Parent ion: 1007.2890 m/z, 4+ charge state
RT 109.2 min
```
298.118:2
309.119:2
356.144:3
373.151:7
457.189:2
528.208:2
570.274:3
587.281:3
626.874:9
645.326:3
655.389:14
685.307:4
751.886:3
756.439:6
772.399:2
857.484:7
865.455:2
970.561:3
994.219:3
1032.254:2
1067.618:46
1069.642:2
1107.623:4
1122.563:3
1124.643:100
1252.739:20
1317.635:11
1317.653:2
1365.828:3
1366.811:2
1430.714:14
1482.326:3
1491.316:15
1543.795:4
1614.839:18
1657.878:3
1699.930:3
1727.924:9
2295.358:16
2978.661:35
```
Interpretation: AFNQTGEWLPEETLDAIREYIIAIKGPLTTPVGGGIR
Conf.: highly likely
PTMs: none; Explained intensity: 62%; Cleavages seen: 9 of 36; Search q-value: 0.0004; Protein's organism: Priestia megaterium; Order not fixed by the main ion series: A1-D15, A16-A23, P31-R37
Annotation:
internal-PEE 356.144
internal-GEW 373.151
internal-PEETL 570.274
y13++ 626.874
y7 655.389
internal-PEETLD 685.307
y8 756.439
y9 857.484
y10 970.561
y11 1067.618
y12-NH3 1107.623
y12 1124.643
y13 1252.739
y14 1365.828
y22 2295.358

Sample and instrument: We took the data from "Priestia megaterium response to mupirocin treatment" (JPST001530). Sample species: Priestia megaterium NBRC 15308 = ATCC 14581. Sample conditions: strain: NBRC 15308 (ATCC 14581). Digestion: trypsin. Measurements were performed with Q Exactive as the instrument.